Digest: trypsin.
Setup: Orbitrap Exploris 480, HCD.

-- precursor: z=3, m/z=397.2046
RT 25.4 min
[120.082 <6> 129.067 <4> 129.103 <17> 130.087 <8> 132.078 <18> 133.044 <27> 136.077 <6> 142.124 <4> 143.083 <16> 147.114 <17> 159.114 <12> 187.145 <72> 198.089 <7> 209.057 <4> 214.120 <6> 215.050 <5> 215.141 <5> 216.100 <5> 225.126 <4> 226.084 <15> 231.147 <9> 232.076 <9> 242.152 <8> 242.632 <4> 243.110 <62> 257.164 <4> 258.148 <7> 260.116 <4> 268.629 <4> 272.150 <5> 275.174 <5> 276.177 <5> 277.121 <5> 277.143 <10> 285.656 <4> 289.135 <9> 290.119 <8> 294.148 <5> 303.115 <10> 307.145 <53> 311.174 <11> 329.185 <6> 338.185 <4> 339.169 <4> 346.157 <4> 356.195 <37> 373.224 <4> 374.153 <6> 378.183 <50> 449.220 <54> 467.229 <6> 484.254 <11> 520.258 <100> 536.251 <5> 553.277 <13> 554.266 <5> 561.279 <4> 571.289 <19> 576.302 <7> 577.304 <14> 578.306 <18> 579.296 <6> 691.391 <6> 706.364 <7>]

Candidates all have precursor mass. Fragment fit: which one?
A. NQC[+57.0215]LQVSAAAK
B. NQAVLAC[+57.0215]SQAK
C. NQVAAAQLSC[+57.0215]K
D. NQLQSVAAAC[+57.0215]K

D, NQLQSVAAAC[+57.0215]K. Count the b and y ions that match: 2 for A, 2 for B, 5 for C and 10 for D.

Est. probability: 99%
Ion assignments: y1-H2O (129.103), y1-NH3 (130.087), imm(C(cam)) (133.044), int. AA (143.083), y1 (147.114), int. QS-H2O (198.089), int. AAA (214.120), int. QS (216.100), b2-NH3 (226.084), int. AC[+57.0215] (232.076), int. QL (242.152), b2 (243.110), int. SVA (258.148), y2-H2O (289.135), y2-NH3 (290.119), int. AAC[+57.0215] (303.115), y2 (307.145), int. LQS-H2O (311.174), int. LQS (329.185), b3-H2O (338.185), b3-NH3 (339.169), b3 (356.195), int. AAAC[+57.0215] (374.153), y3 (378.183), y4 (449.220), b4-NH3 (467.229), b4 (484.254), y5 (520.258), b5-H2O (553.277), b5-NH3 (554.266), b5 (571.289), y7 (706.364)